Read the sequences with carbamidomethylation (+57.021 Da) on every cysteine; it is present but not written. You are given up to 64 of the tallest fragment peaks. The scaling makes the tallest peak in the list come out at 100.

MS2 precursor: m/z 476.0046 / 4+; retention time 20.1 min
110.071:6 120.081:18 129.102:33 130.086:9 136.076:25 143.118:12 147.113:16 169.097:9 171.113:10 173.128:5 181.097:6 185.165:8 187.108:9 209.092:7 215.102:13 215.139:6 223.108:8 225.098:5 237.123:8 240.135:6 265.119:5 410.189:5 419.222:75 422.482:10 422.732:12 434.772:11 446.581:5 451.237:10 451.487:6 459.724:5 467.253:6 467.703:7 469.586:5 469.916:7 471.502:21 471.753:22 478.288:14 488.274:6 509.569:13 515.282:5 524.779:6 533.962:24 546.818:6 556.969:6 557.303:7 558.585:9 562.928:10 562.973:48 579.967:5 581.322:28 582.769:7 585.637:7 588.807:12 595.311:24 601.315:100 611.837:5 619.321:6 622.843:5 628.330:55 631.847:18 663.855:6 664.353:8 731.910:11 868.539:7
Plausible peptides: {"VDSHLQEHSPNQRLLK": "99%"}
Formula: C81H133N27O26
Calculated monoisotopic mass: 1899.9915 Da
Mass error: -1.2 ppm
Cleavages seen: 8 of 15
Precursor neutral mass: 1899.989 Da
Stretches of unproven order: L5-E7, P10-L15
Fragment matches:
- 601.32: y15(3+)
- 562.97: y14(3+)
- 129.10: y1-H2O
- 533.96: y13(3+)
- 471.75: parent-NH3(4+)
- 471.50: parent-H2O(4+)
- 147.11: y1
- 478.29: y8(2+)
- 215.10: b2
- 422.73: y14(4+) isotope
- 434.77: y7(2+)
- 731.91: y12(2+)
- 422.48: y14(4+)
- 451.24: y15(4+)
- 130.09: y1-NH3
- 187.11: a2
- 868.54: y7
- 585.64: b15(3+)
- 546.82: y9(2+)
- 110.07: H immonium
- 488.27: y12(3+)
- 451.49: y15(4+) isotope

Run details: Sample details: run type: standard. These are HCD spectra. Source: synthetic peptides.